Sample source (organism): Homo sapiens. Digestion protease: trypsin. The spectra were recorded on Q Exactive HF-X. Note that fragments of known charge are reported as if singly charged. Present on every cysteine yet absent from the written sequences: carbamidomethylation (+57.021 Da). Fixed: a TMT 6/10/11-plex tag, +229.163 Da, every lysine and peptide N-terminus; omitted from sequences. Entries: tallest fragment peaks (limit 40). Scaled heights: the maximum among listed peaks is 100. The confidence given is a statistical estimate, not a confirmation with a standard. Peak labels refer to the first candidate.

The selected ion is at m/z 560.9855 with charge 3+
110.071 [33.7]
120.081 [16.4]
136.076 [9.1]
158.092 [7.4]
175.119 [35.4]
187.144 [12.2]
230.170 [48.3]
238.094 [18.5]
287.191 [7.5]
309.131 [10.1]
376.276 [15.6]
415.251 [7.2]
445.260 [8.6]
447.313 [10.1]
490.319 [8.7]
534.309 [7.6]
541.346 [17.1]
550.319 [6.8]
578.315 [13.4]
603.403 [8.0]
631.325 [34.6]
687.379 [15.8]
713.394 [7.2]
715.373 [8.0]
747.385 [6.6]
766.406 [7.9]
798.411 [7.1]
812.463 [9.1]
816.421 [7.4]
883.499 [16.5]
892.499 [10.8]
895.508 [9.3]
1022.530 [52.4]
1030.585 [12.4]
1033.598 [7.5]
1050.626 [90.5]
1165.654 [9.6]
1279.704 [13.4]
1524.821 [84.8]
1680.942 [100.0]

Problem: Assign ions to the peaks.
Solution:
- 1680.942: precursor
- 1050.626: y7
- 230.170: tag ion
- 175.119: y1
- 631.325: b5
- 120.081: imm(F)
- 1279.704: b9
- 1165.654: y8
- 445.260: b3
- 287.191: b1
- 1033.598: y7-NH3
- 158.092: y1-NH3

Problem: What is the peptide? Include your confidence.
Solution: GTGAN[+0.9840]GSFKLNR (confidence 99%)

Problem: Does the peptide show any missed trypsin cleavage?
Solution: Yes, 1: after K9.

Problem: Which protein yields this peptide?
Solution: Histone H1.10 (H1-10, Q92522), residues 107 to 118.